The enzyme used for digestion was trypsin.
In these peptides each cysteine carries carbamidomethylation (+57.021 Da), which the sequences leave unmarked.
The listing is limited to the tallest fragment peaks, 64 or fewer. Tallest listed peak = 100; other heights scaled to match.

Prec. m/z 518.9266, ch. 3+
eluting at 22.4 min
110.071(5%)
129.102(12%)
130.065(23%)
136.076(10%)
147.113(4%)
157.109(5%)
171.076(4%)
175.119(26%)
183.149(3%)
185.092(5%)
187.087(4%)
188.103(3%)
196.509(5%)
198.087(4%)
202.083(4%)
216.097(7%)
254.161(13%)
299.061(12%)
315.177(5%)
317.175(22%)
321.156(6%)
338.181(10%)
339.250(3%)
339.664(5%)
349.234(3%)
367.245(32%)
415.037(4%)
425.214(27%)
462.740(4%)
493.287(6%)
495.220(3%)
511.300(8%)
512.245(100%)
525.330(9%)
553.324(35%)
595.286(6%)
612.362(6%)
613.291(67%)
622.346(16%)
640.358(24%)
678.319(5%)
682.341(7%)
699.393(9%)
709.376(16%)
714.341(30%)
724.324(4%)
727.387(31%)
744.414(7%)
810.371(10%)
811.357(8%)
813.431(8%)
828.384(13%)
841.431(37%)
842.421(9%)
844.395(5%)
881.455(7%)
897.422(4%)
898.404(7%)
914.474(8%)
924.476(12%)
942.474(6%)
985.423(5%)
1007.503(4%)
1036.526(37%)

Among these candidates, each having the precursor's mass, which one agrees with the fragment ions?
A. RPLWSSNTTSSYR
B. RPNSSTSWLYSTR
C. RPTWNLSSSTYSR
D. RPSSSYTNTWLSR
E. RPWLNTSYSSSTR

Select A (RPLWSSNTTSSYR).

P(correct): 99%
Ions assigned: {"136.076": "immonium Y", "157.109": "y1-H2O", "175.119": "y1", "188.103": "int NT-CO", "198.087": "int NT-H2O", "202.083": "int SN", "216.097": "int NT", "254.161": "b2", "321.156": "y2-NH3", "338.181": "y2", "339.250": "a3", "349.234": "b3-H2O", "367.245": "b3", "425.214": "y3", "462.740": "b8-H2O^2+", "495.220": "y4-NH3", "512.245": "y4", "525.330": "a4", "553.324": "b4", "595.286": "y5-H2O", "612.362": "a5", "613.291": "y5", "622.346": "b5-H2O", "640.358": "b5", "699.393": "a6", "709.376": "b6-H2O", "714.341": "y6", "727.387": "b6", "810.371": "y7-H2O", "811.357": "y7-NH3", "813.431": "a7", "828.384": "y7", "841.431": "b7", "924.476": "b8-H2O", "942.474": "b8", "985.423": "y9-NH3"}